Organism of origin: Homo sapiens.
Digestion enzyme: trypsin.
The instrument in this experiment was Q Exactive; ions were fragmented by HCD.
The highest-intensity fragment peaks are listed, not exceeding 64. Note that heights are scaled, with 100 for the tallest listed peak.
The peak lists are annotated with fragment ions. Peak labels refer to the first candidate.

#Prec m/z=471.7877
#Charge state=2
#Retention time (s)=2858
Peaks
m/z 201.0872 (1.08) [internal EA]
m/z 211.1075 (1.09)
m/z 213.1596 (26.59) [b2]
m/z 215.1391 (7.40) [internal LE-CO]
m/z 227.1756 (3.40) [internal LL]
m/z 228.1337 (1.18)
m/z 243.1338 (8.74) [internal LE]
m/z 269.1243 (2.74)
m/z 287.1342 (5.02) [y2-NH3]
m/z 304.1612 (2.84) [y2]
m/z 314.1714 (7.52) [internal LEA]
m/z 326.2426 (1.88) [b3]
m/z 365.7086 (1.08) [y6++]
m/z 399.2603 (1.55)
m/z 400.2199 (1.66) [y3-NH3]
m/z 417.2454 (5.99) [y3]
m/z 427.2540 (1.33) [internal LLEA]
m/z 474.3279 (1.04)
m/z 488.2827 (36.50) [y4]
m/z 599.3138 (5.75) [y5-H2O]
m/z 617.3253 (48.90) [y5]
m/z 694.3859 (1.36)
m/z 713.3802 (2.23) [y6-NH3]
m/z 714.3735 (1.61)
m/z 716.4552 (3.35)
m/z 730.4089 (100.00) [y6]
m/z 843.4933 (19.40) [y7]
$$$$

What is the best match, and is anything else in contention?
VLLEAIER, probability 99%

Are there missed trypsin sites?
No, none.

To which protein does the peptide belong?
Pre-mRNA-processing factor 39 (PRPF39, Q86UA1), residues 515 to 522.